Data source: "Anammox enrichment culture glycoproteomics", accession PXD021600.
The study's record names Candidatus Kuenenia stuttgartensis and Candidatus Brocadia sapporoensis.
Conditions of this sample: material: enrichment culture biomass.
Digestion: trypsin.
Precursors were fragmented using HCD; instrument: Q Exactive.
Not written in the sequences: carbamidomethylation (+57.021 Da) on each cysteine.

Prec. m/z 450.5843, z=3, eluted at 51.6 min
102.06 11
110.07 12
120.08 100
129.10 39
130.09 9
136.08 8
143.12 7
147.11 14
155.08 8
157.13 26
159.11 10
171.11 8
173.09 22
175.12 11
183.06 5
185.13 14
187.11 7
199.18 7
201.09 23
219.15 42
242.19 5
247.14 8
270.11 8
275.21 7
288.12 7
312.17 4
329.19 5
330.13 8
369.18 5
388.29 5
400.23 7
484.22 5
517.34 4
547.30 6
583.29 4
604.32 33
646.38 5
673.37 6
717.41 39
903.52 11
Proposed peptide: FVAESVAEELKK
How sure: firm, 99%
Modifications: none | Chemical formula: C61H100N14O20 | Monoisotopic mass: 1348.7238 Da | Error: +5.4 ppm | Intensity explained: 72% | Bond coverage: 8 of 11 | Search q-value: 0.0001 | Species: Kuenenia stuttgartiensis | Precursor neutral mass: 1348.731 Da | Order taken from the database: F1-V2, A3-E4, S5-V6
Fragment matches: immonium E 102.06 | immonium F 120.08 | y1-H2O 129.10 | y1-NH3 130.09 | internal-VA-CO 143.12 | y1 147.11 | internal-SV-CO 159.11 | internal-VA 171.11 | internal-AE-CO 173.09 | internal-SV 187.11 | internal-AE 201.09 | a2 219.15 | internal-LK 242.19 | b2 247.14 | internal-AES-H2O 270.11 | y2 275.21 | internal-AES 288.12 | internal-AEE 330.13 | y3 388.29 | y7-NH3²⁺ 400.23 | y4 517.34 | y5 646.38 | y6 717.41 | y8 903.52